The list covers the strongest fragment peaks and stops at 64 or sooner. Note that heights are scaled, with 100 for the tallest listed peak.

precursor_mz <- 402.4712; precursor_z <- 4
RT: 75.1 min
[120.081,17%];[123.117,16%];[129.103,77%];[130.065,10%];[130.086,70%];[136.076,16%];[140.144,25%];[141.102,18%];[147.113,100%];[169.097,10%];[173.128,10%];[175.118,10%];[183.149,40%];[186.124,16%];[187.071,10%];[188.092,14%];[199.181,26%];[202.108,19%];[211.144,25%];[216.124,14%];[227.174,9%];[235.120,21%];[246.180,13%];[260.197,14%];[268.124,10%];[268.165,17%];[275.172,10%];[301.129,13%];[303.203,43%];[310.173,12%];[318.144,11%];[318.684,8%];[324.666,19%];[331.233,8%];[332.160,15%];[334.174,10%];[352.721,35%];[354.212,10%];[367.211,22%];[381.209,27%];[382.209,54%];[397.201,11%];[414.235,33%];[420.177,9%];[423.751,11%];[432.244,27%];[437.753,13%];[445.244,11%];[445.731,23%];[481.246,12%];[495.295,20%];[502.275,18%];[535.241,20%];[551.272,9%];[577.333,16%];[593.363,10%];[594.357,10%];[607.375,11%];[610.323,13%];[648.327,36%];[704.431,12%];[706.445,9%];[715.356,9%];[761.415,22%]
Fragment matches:
y1 +K	147.113
y2 +V	246.180
y3 +G	303.203
y4 +E	432.244
b2 +IP	211.144
b5 +HYH	648.327
b5^2	324.666
b6 +L	761.415
b6^2	381.209
b7^2 +I	437.753
b8^2 +E	502.275
y1-18	129.103
y1-17	130.086
y4-18	414.235
y7-18	715.356
a2	183.149
PHYH internal	535.241
HYHL internal	551.272
imm Y	136.076
Leading candidate: IPHYHLIEATEGVK
ID confidence: 99%
Close rivals: none
Calculated mass: 1605.8515 Da | Mass error: +2.6 ppm | Source protein: Omega-3 fatty acid desaturase fat-1 (fat-1, Q9NEQ0) | Position in protein: 333-346 | Organism: Caenorhabditis elegans | Residues the ladder does not order: I1-P2, H3-H5, A9-T10

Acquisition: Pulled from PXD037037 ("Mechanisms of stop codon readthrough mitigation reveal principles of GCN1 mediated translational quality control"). Organisms in this study: Caenorhabditis elegans and Homo sapiens. The digest was prepared with trypsin. These are HCD spectra acquired on Q Exactive HF.